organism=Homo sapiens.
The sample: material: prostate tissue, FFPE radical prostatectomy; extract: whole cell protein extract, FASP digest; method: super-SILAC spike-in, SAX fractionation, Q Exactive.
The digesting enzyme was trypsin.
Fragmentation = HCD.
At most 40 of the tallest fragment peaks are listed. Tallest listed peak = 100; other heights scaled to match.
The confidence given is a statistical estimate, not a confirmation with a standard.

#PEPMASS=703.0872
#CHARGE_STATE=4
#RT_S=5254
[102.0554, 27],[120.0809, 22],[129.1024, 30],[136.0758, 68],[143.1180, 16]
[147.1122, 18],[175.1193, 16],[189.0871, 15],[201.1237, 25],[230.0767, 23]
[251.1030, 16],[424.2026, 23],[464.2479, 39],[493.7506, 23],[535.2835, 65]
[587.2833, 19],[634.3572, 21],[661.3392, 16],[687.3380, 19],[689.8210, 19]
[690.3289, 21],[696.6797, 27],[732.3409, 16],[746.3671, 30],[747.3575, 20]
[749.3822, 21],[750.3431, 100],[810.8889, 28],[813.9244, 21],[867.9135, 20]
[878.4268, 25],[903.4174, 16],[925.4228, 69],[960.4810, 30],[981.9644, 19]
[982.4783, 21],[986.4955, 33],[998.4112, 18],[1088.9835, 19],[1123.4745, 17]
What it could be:
1. KTGQGDYPLN(+0.98)NELDKEQEDVASTTR, likely, 80%
2. KTGQGDYPLNN(+0.98)ELDKEQEDVASTTR, long shot, 15%
Protein match: E3 UFM1-protein ligase 1 (UFL1, O94874)
Organism: Homo sapiens
Neutral mass: 2808.320 Da
Annotation (top candidate):
102.0554: imm E
136.0758: imm Y
175.1193: y1
189.0871: ST internal
230.0767: N(+0.98)N internal
424.2026: b8++
464.2479: y4
535.2835: y5
587.2833: b6
634.3572: y6
687.3380: y18+++
689.8210: y12++
690.3289: y12++ M+1
732.3409: b7-H2O
746.3671: y13++
749.3822: y7
750.3431: b7
810.8889: y14++
867.9135: y15++
878.4268: y8
925.4228: y16++
960.4810: b9
981.9644: y17++